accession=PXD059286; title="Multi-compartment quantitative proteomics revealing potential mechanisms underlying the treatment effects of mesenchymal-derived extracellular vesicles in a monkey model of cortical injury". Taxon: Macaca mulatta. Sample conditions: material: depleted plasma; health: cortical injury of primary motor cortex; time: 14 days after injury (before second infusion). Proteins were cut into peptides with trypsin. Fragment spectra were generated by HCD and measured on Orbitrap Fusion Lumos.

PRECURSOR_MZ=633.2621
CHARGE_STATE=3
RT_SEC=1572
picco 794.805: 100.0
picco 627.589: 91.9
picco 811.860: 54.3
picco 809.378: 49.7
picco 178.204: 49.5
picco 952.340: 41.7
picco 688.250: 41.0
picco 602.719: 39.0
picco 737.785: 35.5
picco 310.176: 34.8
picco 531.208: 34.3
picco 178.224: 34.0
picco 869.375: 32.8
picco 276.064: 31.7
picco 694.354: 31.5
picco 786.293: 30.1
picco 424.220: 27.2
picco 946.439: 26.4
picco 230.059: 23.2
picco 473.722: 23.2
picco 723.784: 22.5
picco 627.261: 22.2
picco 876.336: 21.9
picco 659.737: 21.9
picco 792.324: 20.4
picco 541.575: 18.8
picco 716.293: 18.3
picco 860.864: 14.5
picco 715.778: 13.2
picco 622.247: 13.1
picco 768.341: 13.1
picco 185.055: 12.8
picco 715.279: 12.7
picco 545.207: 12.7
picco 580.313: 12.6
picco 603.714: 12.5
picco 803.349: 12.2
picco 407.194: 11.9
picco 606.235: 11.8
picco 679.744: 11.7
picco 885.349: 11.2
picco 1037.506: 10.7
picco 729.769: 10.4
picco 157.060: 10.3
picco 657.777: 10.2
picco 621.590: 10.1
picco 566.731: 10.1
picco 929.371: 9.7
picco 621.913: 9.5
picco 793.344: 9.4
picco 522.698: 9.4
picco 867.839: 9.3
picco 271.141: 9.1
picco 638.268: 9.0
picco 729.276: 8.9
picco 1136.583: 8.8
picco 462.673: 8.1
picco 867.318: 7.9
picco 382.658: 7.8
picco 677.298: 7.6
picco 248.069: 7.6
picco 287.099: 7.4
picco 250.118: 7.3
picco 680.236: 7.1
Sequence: C(+57.02)DSSRWC(+57.02)HDNGVNYK
Chance of being right: 99%
Close rivals: none
Modifications: carbamidomethylation on C1 and carbamidomethylation on C7 | Calculated monoisotopic mass: 1896.7632 Da | Mass error: +0.7 ppm | Observed mass: 1896.764 Da | Order taken from the database: S4-R5, W6-C7
Assigned peaks:
y_2 +YK 310.176
y_3 +N 424.220
y_5 +GV 580.313
y_6 +N 694.354
y_7 +D 809.378
y_8 +H 946.439
y_8++ 473.722
y_12++ 768.341
y_13++ +S 811.860
y_13+++ 541.575
y_14++ +D 869.375
b_2 +C(+57.02)D 276.064
b_5 +SSR 606.235
b_7 +WC(+57.02) 952.340
b_8++ +H 545.207
b_9++ +D 602.719
b_10++ +N 659.737
b_11++ +G 688.250
b_12++ +V 737.785
b_13++ +N 794.805
b_14++ +Y 876.336
y_3-NH3 407.194
y_10-NH3++ 638.268
y_13-NH3++ 803.349
y_14-NH3++ 860.864
b_11-NH3++ 679.744
b_12-NH3++ 729.276
b_13-NH3++ 786.293
a_2 248.069
precursor-H2O+++ 627.261
precursor-NH3+++ 627.589
internal NGV 271.141
internal DNG 287.099